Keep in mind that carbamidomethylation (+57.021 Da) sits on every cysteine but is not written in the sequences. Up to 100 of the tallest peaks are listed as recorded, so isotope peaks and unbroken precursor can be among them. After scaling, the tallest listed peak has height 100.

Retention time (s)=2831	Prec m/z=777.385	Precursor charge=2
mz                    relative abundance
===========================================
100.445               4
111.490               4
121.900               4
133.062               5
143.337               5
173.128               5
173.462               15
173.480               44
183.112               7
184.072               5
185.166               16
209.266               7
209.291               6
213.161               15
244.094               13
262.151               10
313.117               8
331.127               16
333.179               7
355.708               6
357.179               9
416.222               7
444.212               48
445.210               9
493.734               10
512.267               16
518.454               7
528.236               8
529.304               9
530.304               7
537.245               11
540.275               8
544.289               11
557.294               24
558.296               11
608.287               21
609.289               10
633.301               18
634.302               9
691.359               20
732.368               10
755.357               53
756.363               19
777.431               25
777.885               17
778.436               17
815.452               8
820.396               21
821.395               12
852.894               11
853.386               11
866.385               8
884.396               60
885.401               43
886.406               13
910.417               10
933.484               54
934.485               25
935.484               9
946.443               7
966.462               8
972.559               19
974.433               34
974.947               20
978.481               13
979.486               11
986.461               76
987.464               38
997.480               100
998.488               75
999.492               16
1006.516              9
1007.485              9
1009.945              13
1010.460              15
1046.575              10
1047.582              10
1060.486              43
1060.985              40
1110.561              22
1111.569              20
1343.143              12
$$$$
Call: ISDQILEFAM[+15.9949]QSR (confident)
Elemental formula: C66H108N18O23S
Intensity explained: 50%
Backbone bonds with an ion: 7 of 12
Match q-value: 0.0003
From protein: Translation initiation factor eIF4G (tif471, B6JZC5)
Position in protein: 919-931
Species: Schizosaccharomyces japonicus
Measured neutral mass: 1552.755 Da
Residues the ladder does not order: I1-Q4, M10-Q11, S12-R13
Assignments: 173.128 a2 | 183.112 b2-H2O | 262.151 y2 | 313.117 internal SDQ-H2O | 331.127 internal SDQ | 357.179 internal DQI | 444.212 b4 | 537.245 y4 | 540.275 b5-NH3 | 544.289 y5-CH4SO | 557.294 b5 | 558.296 b5 13C | 608.287 y5 | 609.289 y5 13C | 691.359 y6-CH4SO | 755.357 y6 | 756.363 y6 13C | 820.396 y7-CH4SO | 821.395 y7-CH4SO 13C | 866.385 y7-H2O | 884.396 y7 | 885.401 y7 13C | 886.406 y7 13C2 | 933.484 y8-CH4SO | 934.485 y8-CH4SO 13C | 935.484 y8-CH4SO 13C2 | 997.480 y8 | 998.488 y8 13C | 999.492 y8 13C2 | 1110.561 y9 | 1111.569 y9 13C

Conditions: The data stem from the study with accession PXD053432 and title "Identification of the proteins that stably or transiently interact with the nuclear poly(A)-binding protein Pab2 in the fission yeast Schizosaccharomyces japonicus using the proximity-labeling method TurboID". The sample material stems from Schizosaccharomyces japonicus. The proteins were cleaved with trypsin. Mass spectrometer: Orbitrap Fusion. Fragmentation method: HCD.